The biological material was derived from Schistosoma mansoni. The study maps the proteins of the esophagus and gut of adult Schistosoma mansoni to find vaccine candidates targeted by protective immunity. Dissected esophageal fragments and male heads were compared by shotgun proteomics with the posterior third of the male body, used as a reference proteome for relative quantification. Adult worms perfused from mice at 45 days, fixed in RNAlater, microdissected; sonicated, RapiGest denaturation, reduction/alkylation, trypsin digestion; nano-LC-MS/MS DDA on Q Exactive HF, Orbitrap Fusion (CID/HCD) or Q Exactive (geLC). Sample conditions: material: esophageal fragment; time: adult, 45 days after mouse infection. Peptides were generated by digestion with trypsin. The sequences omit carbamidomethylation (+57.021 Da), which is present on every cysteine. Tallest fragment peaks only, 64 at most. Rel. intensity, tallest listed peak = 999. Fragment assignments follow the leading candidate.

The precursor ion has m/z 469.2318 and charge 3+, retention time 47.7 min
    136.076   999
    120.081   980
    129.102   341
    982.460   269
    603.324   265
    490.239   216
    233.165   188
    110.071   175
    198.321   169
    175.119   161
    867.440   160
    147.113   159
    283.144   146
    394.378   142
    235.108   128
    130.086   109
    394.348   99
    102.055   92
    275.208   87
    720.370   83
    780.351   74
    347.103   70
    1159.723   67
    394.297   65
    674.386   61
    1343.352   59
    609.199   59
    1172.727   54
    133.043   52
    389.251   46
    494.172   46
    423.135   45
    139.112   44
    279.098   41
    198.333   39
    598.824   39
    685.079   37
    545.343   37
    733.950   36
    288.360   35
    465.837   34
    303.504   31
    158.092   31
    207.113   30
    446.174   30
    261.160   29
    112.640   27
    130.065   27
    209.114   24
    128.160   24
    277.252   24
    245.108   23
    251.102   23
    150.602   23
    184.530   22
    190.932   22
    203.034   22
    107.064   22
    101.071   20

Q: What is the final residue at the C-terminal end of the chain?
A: K = lysine.

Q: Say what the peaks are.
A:
imm. F 120.081
y1-H2O 129.102
y1-NH3 130.086
imm. C(cam) 133.043
imm. Y 136.076
y1 147.113
a2 233.165
int(YD-CO) 251.102
b2 261.160
y2 275.208
int(YD) 279.098
int(CDA) 347.103
int(DFC) 423.135
int(CDAV) 446.174
int(FCDA) 494.172
y6 720.370
y7 867.440
y8 982.460

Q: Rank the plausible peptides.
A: IFYDFCDAVKK - confident, 99%

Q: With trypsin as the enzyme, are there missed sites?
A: 1 missed: after K10.